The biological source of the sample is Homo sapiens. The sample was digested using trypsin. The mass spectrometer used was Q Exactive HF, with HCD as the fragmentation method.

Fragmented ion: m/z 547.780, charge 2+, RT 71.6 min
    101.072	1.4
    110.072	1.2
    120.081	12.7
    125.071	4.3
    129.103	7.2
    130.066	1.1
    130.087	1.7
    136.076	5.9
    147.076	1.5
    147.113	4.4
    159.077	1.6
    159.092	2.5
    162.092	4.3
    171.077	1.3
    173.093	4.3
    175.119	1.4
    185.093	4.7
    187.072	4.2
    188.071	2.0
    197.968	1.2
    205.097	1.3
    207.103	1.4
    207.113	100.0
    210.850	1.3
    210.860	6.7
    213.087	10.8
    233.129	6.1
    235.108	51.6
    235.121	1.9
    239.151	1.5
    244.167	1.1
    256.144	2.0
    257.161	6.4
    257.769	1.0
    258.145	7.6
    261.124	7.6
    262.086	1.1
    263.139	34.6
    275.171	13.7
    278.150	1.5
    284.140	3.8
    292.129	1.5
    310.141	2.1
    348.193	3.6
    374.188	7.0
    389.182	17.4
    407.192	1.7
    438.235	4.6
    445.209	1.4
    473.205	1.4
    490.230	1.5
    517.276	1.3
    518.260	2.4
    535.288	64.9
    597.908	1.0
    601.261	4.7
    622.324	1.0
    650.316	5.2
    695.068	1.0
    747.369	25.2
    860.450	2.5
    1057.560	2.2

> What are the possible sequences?
SFLPDPYQK (0.99)

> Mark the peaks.
207.113,a2
535.288,y4
235.108,b2
747.369,y6
389.182,int. PYQ
275.171,y2
120.081,imm F
213.087,int. PD
258.145,y2-NH3
261.124,int. PY
129.103,y1-H2O
374.188,y6++
257.161,y2-H2O
233.129,int. PY-CO
136.076,imm Y
650.316,y5
601.261,int. PDPYQ
185.093,int. PD-CO
438.235,y3
147.113,y1
348.193,b3
860.450,y7
518.260,y4-NH3
310.141,int. PDP
130.087,y1-NH3
292.129,int. YQ
473.205,int. PDPY
101.072,imm Q
517.276,y4-H2O

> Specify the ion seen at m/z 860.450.
That's y7 at m/z 860.450, in other words the last 7 residues (LPDPYQK), charge 1+.

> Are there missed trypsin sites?
There are none.